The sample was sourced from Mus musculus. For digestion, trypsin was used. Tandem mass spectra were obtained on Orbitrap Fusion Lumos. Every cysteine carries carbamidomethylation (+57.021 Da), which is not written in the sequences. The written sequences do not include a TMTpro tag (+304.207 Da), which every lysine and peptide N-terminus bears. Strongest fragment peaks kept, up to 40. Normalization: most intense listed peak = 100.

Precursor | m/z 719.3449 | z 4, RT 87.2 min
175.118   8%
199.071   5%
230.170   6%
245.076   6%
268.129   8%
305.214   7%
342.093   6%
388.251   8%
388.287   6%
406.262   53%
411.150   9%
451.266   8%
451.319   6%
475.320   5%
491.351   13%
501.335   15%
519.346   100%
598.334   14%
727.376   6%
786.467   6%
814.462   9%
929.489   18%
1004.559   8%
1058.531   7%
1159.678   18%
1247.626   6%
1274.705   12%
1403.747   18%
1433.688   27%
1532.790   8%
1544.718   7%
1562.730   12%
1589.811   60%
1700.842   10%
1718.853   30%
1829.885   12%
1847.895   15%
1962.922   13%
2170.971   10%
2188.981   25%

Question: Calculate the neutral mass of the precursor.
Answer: Using (m/z − 1.00728) × 4, the mass is 2873.350 Da.

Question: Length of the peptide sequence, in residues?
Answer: Length: 18 residues.

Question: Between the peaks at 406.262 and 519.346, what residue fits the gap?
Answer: A difference of 113.084 is observed; it matches leucine or isoleucine (L/I), residue mass 113.084.

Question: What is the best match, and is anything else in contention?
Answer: TLPS(ph)EDEEGEEDKEFYLR
Estimated probability: 99%
Competing matches: none

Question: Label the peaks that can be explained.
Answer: 175.118 y1 | 451.266 y3 | 598.334 y4 | 727.376 y5 | 1159.678 y6 | 1274.705 y7 | 1403.747 y8 | 1532.790 y9 | 1589.811 y10 | 1718.853 y11 | 1847.895 y12 | 1962.922 y13 | 406.262 b1 | 519.346 b2 | 1700.842 y11-18 | 1829.885 y12-18 | 501.335 b2-18 | 814.462 b5-98 | 929.489 b6-98 | 1058.531 b7-98 | 491.351 a2 | 245.076 int(ED) | 305.214 tag ion

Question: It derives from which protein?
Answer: Nesprin-1 (Syne1, Q6ZWR6), residues 8305 to 8322.